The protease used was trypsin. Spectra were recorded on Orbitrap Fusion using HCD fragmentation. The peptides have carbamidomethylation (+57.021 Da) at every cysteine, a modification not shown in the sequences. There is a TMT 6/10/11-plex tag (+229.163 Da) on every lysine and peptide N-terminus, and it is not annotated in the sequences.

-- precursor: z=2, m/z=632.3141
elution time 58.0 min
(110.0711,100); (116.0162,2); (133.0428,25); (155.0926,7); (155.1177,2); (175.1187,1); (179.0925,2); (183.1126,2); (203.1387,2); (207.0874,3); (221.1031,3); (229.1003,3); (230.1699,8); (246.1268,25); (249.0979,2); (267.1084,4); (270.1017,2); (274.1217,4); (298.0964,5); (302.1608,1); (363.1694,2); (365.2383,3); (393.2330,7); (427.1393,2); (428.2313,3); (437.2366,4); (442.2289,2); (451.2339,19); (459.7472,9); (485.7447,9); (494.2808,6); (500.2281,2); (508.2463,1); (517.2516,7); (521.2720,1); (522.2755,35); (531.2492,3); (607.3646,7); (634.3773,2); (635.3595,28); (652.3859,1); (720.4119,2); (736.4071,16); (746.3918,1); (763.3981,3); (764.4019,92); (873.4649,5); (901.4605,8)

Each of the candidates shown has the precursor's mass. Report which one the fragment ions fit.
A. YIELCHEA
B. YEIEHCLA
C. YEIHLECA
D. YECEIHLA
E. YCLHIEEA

B: YEIEHCLA. b and y ion matches: 2 for A, 10 for B, 3 for C, 4 for D and 1 for E.

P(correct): 0.99
Fragment matches: {"203.1387": "y2", "363.1694": "y3", "500.2281": "y4", "393.2330": "b1", "522.2755": "b2", "635.3595": "b3", "764.4019": "b4", "901.4605": "b5", "451.2339": "b5^2", "531.2492": "b6^2", "746.3918": "b4-H2O", "442.2289": "b5-H2O^2", "365.2383": "a1", "494.2808": "a2", "607.3646": "a3", "736.4071": "a4", "873.4649": "a5", "246.1268": "int CL-CO", "249.0979": "int EH-H2O", "267.1084": "int EH", "270.1017": "int HC-CO", "274.1217": "int CL", "298.0964": "int HC", "427.1393": "int EHC", "110.0711": "imm(H)", "133.0428": "imm(C(cam))", "230.1699": "tag ion"}